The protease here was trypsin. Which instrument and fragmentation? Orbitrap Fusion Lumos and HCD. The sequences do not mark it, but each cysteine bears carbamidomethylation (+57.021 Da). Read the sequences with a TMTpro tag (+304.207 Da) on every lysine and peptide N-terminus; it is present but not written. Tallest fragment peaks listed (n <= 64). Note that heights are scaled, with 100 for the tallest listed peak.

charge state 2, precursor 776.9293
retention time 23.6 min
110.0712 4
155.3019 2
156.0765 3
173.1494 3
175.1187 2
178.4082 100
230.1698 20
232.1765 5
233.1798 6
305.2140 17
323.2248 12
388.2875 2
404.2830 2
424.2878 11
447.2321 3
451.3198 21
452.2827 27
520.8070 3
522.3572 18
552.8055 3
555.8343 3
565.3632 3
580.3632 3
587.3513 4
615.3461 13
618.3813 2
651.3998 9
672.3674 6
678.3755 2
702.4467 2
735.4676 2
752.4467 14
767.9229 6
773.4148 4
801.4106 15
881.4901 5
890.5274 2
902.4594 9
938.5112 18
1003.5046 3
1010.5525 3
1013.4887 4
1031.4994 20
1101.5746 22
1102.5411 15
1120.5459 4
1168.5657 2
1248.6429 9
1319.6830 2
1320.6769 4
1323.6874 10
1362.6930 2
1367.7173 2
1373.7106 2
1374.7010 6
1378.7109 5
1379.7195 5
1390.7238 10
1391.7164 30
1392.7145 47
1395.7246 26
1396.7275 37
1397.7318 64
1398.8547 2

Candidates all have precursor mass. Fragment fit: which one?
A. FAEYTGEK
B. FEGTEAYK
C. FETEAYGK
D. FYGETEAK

The answer is FYGETEAK, option D.

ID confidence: 99%
Assignments:
451.3198 → y1
522.3572 → y2
651.3998 → y3
752.4467 → y4
881.4901 → y5
938.5112 → y6
1101.5746 → y7
452.2827 → b1
615.3461 → b2
672.3674 → b3
801.4106 → b4
902.4594 → b5
1031.4994 → b6
1102.5411 → b7
1013.4887 → b6-H2O
424.2878 → a1
587.3513 → a2
773.4148 → a4
1003.5046 → a6
767.9229 → precursor-H2O 2+
305.2140 → whole tag